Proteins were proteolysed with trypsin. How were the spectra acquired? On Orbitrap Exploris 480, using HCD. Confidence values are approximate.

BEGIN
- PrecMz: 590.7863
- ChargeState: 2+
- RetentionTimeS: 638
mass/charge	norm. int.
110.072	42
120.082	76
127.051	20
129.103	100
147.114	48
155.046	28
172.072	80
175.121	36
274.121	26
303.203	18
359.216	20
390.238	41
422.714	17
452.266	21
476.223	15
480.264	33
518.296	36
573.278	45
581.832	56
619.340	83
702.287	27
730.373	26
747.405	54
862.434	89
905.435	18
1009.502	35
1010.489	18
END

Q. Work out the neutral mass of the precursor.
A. 1179.558 Da = 2 × (m/z − 1.00728).

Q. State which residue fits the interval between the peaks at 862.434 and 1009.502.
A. For a gap of 147.068, the match is phenylalanine (F), with residue mass 147.068.

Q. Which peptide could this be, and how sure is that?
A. GNFDQTQSGVK
ID confidence: very strong, 99%
Other candidates: none close

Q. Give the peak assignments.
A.
147.114: y1
303.203: y3
390.238: y4
518.296: y5
619.340: y6
747.405: y7
862.434: y8
1009.502: y9
172.072: b2
129.103: y1-H2O
730.373: y7-NH3
422.714: y8-H2O²⁺
155.046: b2-NH3
120.082: imm. F

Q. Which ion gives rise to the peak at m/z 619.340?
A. m/z 619.340 is due to y6, that is, the last 6 residues (TQSGVK), charge 1+.